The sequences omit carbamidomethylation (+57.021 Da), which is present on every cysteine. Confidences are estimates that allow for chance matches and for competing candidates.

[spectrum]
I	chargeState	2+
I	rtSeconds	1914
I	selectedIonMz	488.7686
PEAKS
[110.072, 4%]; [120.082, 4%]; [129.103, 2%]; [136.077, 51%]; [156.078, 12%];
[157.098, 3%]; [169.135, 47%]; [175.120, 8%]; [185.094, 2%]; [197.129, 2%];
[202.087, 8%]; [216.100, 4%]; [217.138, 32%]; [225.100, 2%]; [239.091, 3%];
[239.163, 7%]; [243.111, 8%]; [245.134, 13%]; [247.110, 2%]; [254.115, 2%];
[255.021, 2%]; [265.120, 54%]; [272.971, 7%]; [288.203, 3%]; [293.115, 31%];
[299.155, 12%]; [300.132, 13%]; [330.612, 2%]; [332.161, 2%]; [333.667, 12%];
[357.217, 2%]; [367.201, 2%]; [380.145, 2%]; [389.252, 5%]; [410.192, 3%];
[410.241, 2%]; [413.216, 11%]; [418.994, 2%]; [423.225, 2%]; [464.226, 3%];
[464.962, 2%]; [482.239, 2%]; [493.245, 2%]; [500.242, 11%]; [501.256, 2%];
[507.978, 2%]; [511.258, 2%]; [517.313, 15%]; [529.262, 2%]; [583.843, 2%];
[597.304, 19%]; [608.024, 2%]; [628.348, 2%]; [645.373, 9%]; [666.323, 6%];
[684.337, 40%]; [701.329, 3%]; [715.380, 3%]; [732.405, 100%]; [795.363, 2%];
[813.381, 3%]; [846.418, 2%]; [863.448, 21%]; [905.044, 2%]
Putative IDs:
  LMSQQTLR [very strong, 99%]
Elemental formula: C40H73N13O13S
Mass error: +5.6 ppm
Share of listed intensity explained: 34%
Cleavages seen: 7 of 7
Taxon: Homo sapiens
Measured neutral mass: 975.523 Da
Residues whose order the peaks leave open: none
Assignments: 732.405 -> y(6), 217.138 -> a(2), 863.448 -> y(7), 517.313 -> y(4), 245.134 -> b(2), 645.373 -> y(5), 175.120 -> y(1), 389.252 -> y(3), 288.203 -> y(2), 715.380 -> y(6)-NH3, 628.348 -> y(5)-NH3, 423.225 -> y(7)-H2O 2+, 846.418 -> y(7)-NH3

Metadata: Sample source (organism): Homo sapiens. Frag. method: HCD.